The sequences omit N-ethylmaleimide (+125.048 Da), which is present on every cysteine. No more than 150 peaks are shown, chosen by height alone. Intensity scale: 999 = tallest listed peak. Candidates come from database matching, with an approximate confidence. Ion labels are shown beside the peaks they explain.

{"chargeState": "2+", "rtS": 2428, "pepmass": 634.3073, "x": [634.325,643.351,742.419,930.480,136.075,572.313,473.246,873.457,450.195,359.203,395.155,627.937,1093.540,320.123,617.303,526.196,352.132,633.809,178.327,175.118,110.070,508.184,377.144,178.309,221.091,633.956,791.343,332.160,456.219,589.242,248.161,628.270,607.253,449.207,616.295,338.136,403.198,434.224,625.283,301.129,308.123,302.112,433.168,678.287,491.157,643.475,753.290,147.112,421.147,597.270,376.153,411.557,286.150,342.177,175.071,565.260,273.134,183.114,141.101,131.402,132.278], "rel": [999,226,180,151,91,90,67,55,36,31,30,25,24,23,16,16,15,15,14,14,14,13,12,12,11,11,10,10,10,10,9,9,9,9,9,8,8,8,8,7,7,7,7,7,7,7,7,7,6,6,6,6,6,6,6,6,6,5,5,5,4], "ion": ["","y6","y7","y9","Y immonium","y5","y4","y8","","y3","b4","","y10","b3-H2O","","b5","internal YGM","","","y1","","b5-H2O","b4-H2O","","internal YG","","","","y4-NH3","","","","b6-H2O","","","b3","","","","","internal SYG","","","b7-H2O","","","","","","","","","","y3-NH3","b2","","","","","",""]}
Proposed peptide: SSYGMVAVNPSR
ID confidence: near certain, 99%
Monoisotopic mass: 1266.6027 Da
Precursor error: -2.1 ppm
Share of listed intensity explained: 45%
Bond coverage: 9 of 11
Neutral mass: 1266.600 Da
Order not fixed by the main ion series: P10-S11

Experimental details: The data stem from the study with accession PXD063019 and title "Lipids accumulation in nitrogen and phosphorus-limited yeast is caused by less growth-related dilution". The study's record names Yarrowia lipolytica and Rhodotorula toruloides. Sample details: strain: IFO0880; material: cells; method: label-free data-dependent acquisition, Orbitrap Fusion Lumos. Enzyme used for proteolysis: trypsin. Fragmented by HCD.